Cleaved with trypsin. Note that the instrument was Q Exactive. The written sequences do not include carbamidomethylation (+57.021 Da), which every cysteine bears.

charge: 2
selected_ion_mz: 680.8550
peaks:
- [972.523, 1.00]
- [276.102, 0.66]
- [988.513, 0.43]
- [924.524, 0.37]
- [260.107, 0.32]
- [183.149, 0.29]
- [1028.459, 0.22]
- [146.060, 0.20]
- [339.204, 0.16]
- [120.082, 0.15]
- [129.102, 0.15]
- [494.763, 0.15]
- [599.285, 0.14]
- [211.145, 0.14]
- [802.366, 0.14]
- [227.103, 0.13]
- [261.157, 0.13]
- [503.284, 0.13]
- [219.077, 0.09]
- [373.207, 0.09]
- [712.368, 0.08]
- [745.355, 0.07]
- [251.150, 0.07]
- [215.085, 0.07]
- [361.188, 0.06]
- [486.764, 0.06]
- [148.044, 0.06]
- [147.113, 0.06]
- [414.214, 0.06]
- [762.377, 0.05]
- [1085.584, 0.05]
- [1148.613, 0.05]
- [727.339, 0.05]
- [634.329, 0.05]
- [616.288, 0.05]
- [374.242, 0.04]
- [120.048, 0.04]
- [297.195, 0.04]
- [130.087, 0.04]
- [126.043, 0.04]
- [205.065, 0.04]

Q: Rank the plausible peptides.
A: AGM[Oxidation]IPLQMELGGK
Posterior probability: 99%

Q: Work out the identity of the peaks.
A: 129.102 is y1-H2O, 130.087 is y1-NH3, 147.113 is y1, 261.157 is y3, 276.102 is b3, 339.204 is int(PLQ), 374.242 is y4, 486.764 is y9 2+, 503.284 is y5, 599.285 is int(PLQME), 634.329 is y6, 712.368 is int(PLQMEL), 745.355 is y7-NH3, 762.377 is y7, 972.523 is y9

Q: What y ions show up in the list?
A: y1, y3, y4, y5, y6, y7 and y9.

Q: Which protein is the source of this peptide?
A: NADP-dependent glyceraldehyde-3-phosphate dehydrogenase (ALDH11A3, Q1WIQ6), residues 256 to 268; it is shared, with other genes numbering 2.